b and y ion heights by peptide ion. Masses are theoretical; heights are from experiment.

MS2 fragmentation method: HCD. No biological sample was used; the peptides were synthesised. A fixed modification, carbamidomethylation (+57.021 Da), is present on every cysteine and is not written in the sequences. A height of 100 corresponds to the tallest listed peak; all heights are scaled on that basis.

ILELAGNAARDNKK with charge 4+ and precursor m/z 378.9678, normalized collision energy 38
147.113 (50.0) (y1)
195.129 (3.0) (y3^2)
227.175 (100.0) (b2)
275.208 (20.0) (y2)
330.693 (2.0) (y5^2)
356.218 (74.0) (b3)
366.212 (7.0) (y6^2)
389.251 (10.0) (y3)
401.730 (14.0) (y7^2)
458.752 (6.0) (y8^2)
469.302 (7.0) (b4)
487.262 (16.0) (y9^2)
504.278 (3.0) (y4)
522.781 (8.0) (y10^2)
660.379 (2.0) (y5)
731.416 (8.0) (y6)
802.453 (7.0) (y7)
916.496 (5.0) (y8)
973.517 (5.0) (y9)
1044.554 (4.0) (y10)

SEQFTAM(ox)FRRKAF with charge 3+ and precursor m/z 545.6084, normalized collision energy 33
166.086 (8.9) (y1)
183.113 (2.2) (y3^2)
217.082 (43.3) (b2)
345.140 (10.0) (b3)
412.748 (3.3) (y6^2)
486.266 (3.3) (y7^2)
521.784 (17.8) (y8^2)
572.308 (48.9) (y9^2)
645.842 (93.3) (y10^2)
709.872 (100.0) (y11^2)
774.393 (3.3) (y12^2)

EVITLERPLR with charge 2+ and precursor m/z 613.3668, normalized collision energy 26
175.119 (80.0) (y1)
229.118 (59.0) (b2)
342.202 (20.0) (b3)
385.256 (53.0) (y3)
392.245 (7.0) (y6^2)
442.769 (17.0) (y7^2)
443.250 (17.0) (b4)
499.311 (40.0) (y8^2)
541.357 (81.0) (y4)
548.846 (100.0) (y9^2)
556.334 (9.0) (b5)
670.399 (10.0) (y5)
685.377 (24.0) (b6)
783.484 (9.0) (y6)
841.478 (32.0) (b7)
884.531 (19.0) (y7)
997.615 (9.0) (y8)
1051.615 (50.0) (b9)

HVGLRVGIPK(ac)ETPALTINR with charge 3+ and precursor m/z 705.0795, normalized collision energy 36
175.119 (20.0) (y1)
237.135 (32.0) (b2)
289.162 (2.0) (y2)
360.219 (8.0) (b7^2)
392.737 (10.0) (y7^2)
402.246 (3.0) (y3)
416.761 (9.0) (b8^2)
465.288 (3.0) (b9^2)
503.294 (16.0) (y4)
550.340 (8.0) (b10^2)
563.341 (2.0) (b5)
614.862 (8.0) (b11^2)
616.378 (21.0) (y5)
641.362 (11.0) (y11^2)
665.385 (2.0) (b12^2)
687.415 (17.0) (y6)
719.431 (10.0) (b7)
784.468 (81.0) (y7)
832.515 (41.0) (b8)
853.999 (2.0) (y15^2)
885.515 (26.0) (y8)
910.541 (3.0) (y16^2)
929.568 (2.0) (b9)
939.052 (100.0) (y17^2)
988.586 (53.0) (y18^2)
1014.558 (28.0) (y9)
1184.663 (10.0) (y10)
1228.716 (3.0) (b11)
1281.716 (24.0) (y11)
1451.822 (3.0) (y13)

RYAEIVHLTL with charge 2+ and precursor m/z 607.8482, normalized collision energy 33
233.150 (5.0) (y2)
366.706 (1.0) (b6^2)
435.235 (75.0) (b7^2)
483.293 (3.0) (y4)
491.777 (12.0) (b8^2)
542.301 (12.0) (b9^2)
633.336 (17.0) (b5)
732.404 (100.0) (b6)
869.463 (23.0) (b7)
982.547 (2.0) (b8)